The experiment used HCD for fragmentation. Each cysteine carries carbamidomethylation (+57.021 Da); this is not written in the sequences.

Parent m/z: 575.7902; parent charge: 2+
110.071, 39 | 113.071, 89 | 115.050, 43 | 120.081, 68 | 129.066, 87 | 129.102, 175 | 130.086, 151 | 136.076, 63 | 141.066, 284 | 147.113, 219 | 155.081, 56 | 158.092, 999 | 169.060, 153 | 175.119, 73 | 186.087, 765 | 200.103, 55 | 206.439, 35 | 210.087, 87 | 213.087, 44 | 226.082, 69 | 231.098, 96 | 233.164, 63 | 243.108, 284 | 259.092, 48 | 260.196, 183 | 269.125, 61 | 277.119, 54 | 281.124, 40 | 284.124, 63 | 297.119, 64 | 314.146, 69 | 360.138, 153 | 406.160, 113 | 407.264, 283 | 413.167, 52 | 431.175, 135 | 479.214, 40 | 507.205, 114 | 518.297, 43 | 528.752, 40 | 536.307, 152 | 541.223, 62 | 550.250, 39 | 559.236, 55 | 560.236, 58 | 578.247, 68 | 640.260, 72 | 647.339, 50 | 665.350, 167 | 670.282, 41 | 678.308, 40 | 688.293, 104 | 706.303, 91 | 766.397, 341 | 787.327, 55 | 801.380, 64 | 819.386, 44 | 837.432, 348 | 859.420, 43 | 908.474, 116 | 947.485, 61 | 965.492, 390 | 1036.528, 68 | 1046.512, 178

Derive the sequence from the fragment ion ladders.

In neutral form, the 2+ precursor at m/z 575.7902 has a mass of 1149.566 Da.

y ions in order from the C-terminus, measured from water plus a proton (19.018):
y1 147.113: +128.095 = K
y2 260.196: +113.083 = L/I
y3 407.264: +147.068 = F
y4 536.307: +129.043 = E
y5 665.350: +129.043 = E
y6 766.397: +101.047 = T
y7 837.432: +71.035 = A
y8 908.474: +71.042 = A
y9 965.492: +57.018 = G
y10 1036.528: +71.036 = A
Step from the final y ion to the whole peptide (MH+): 114.05 = N

We read the b series from the N-terminus, starting from a proton (1.007):
b2 186.087: +185.080 = a gap that could be A + N, or G + Q
b3 243.108: +57.021 = G
b4 314.146: +71.038 = A

With a calculated mass of 1149.567 Da, NAGAATEEFIK is the matched peptide. The ladders do not distinguish L from I.

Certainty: 99%
Peaks accounted for:
120.081: Imm-F
129.066: int(AG)
129.102: y1-H2O
130.086: y1-NH3
147.113: y1
158.092: a2
169.060: b2-NH3
186.087: b2
200.103: int(AGA)
213.087: int(TE-H2O)
226.082: b3-NH3
231.098: int(TE)
243.108: b3
259.092: int(EE)
260.196: y2
277.119: int(EF)
297.119: b4-NH3
314.146: b4
360.138: int(TEE)
406.160: int(EEF)
407.264: y3
431.175: int(ATEE)
507.205: int(TEEF)
518.297: y4-H2O
536.307: y4
647.339: y5-H2O
665.350: y5
766.397: y6
837.432: y7
908.474: y8
947.485: y9-H2O
965.492: y9
1036.528: y10